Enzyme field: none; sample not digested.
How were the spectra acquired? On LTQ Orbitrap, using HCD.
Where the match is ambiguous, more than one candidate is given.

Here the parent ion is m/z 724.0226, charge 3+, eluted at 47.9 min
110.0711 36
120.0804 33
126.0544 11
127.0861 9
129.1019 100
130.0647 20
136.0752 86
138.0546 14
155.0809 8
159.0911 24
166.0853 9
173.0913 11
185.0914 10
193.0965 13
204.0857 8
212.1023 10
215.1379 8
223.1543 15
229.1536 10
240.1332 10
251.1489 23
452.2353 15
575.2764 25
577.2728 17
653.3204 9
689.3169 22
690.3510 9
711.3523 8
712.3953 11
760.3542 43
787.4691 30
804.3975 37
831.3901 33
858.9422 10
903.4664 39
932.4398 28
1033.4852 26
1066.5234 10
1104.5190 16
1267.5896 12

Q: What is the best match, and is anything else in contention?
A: HLPDNINVYATTAANPRESS, 0.99

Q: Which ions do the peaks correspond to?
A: imm H = 110.0711, imm Y = 136.0752, internal AT-H2O = 155.0809, internal AT = 173.0913, internal NP = 212.1023, a2 = 223.1543, b2 = 251.1489, b8++ = 452.2353, y5 = 575.2764, b5 = 577.2728, internal PDNINV = 653.3204, y6 = 689.3169, b6 = 690.3510, y7 = 760.3542, b7 = 804.3975, y8 = 831.3901, b8 = 903.4664, y9 = 932.4398, y10 = 1033.4852, b9 = 1066.5234, y11 = 1104.5190, y12 = 1267.5896